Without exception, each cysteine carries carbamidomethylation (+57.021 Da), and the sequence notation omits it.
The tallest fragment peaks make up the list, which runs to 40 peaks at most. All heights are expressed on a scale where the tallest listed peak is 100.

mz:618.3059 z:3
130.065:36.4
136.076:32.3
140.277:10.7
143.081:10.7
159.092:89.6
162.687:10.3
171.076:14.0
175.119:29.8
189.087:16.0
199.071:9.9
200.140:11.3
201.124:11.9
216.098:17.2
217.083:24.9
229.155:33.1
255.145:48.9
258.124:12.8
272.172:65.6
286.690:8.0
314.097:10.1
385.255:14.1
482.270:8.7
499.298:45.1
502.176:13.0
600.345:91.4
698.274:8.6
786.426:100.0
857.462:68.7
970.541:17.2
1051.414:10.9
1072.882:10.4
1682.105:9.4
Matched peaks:
| m/z | ion |
|---|---|
| 175.119 | y1 |
| 272.172 | y2 |
| 385.255 | y3 |
| 499.298 | y4 |
| 600.345 | y5 |
| 786.426 | y6 |
| 857.462 | y7 |
| 970.541 | y8 |
| 189.087 | b2 |
| 255.145 | y2-NH3 |
| 482.270 | y4-NH3 |
| 171.076 | b2-H2O |
| 502.176 | b5-H2O |
| 199.071 | internal-TD-H2O |
| 201.124 | internal-SL |
| 216.098 | internal-TN |
| 217.083 | internal-TD |
| 258.124 | internal-AW |
| 136.076 | imm. Y |
| 159.092 | imm. W |
Putative peptide: STDSEYSLLAWTNIPR (prob. 0.80); else STDSEYSLLAWTNLPR (prob. 0.15)
Measured neutral mass: 1851.896 Da

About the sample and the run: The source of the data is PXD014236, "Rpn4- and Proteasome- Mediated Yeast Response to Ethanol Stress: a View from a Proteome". In terms of species, the sample is from Saccharomyces cerevisiae. Baker's yeast strains (wild type, RPN4 deletion, and reduced-proteasome PRE1 promoter mutant) were exposed briefly to ethanol. The proteomes were compared to see how the ubiquitin-proteasome system and Rpn4 shape the ethanol stress response. Conditions of this sample: medium: YPD. For digestion, trypsin was used. These spectra were measured on Q Exactive HF.